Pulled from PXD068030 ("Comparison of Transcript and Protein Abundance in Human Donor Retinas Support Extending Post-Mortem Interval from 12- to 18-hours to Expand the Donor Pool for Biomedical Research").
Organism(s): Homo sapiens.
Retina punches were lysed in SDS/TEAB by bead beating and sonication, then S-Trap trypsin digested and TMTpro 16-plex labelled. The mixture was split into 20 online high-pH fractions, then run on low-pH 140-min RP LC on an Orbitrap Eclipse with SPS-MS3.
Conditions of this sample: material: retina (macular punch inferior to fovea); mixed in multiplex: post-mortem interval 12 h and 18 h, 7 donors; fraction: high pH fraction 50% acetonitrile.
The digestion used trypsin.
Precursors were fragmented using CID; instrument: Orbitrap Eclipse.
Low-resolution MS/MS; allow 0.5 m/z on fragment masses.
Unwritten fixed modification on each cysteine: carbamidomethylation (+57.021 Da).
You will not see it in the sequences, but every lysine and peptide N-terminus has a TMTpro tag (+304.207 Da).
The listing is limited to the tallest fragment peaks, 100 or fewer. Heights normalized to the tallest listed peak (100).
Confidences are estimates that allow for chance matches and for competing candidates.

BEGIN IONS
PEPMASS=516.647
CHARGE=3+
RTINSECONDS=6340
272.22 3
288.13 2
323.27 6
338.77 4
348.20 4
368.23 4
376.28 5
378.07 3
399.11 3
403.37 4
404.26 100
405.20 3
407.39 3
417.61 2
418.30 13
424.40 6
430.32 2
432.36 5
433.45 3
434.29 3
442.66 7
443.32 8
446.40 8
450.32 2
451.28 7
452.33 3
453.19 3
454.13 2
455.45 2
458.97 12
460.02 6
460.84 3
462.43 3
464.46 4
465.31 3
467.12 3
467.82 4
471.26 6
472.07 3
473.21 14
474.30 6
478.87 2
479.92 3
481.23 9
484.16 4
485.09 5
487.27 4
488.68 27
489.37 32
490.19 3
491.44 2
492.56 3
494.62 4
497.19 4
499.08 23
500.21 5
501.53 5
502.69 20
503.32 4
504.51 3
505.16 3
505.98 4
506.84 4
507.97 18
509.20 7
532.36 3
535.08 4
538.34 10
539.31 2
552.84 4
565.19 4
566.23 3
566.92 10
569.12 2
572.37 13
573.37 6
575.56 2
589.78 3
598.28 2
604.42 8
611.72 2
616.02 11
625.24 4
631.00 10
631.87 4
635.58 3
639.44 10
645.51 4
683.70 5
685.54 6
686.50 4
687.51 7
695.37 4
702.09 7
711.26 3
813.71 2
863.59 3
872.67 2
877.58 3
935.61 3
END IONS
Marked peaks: y2 +LR = 288.13 | y4 +NA = 473.21 | y5 +V = 572.37 | y6 +I = 685.54 | b3 +SIV = 604.42 | b5 +MQ = 863.59 | b6²⁺ +I = 488.68 | b7²⁺ +V = 538.34 | b9²⁺ +NA = 631.00 | y4+i = 474.30 | y5+i = 573.37
Top candidate: SIVMQIVNALR, probability 90%
Mods: only the fixed ones
Calculated mass: 1546.9190 Da
Bonds covered: 5 of 10
Protein match: Serine/threonine-protein kinase tousled-like 1 (TLK1, Q9UKI8)
Taxon: Homo sapiens
Observed mass: 1546.919 Da
Residues whose order the peaks leave open: S1-V3, M4-Q5, N8-A9, L10-R11